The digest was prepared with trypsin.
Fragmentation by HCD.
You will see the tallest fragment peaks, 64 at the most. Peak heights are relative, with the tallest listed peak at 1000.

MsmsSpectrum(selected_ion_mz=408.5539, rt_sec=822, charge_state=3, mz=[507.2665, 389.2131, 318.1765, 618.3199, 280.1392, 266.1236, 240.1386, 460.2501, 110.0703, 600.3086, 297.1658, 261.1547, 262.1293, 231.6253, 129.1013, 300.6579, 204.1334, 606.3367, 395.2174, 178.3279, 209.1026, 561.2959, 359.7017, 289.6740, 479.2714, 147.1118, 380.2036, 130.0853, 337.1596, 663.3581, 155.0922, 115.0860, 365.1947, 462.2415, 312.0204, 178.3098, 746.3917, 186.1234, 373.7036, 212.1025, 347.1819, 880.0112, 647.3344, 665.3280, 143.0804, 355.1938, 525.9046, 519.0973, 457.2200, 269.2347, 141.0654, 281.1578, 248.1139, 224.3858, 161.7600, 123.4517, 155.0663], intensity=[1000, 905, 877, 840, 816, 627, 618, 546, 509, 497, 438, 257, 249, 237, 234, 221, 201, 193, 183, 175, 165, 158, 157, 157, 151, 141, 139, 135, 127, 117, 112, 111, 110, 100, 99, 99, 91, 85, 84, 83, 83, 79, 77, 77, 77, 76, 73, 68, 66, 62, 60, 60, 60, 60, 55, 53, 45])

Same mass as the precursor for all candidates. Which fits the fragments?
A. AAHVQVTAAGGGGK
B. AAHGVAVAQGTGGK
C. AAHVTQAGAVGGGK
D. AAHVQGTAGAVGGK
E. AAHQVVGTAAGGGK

E - AAHQVVGTAAGGGK.

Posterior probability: 99%
Interpreted peaks: 147.1118 [y1] | 204.1334 [y2] | 261.1547 [y3] | 318.1765 [y4] | 389.2131 [y5] | 460.2501 [y6] | 561.2959 [y7] | 618.3199 [y8] | 143.0804 [b2] | 280.1392 [b3] | 507.2665 [b5] | 606.3367 [b6] | 663.3581 [b7] | 129.1013 [y1-H2O] | 130.0853 [y1-NH3] | 186.1234 [y2-H2O] | 600.3086 [y8-H2O] | 300.6579 [y8-H2O^2] | 262.1293 [b3-H2O] | 746.3917 [b8-H2O] | 373.7036 [b8-H2O^2] | 115.0860 [a2] | 479.2714 [a5] | 209.1026 [AH internal] | 266.1236 [HQ internal] | 337.1596 [AHQ internal] | 365.1947 [HQV internal] | 110.0703 [imm H]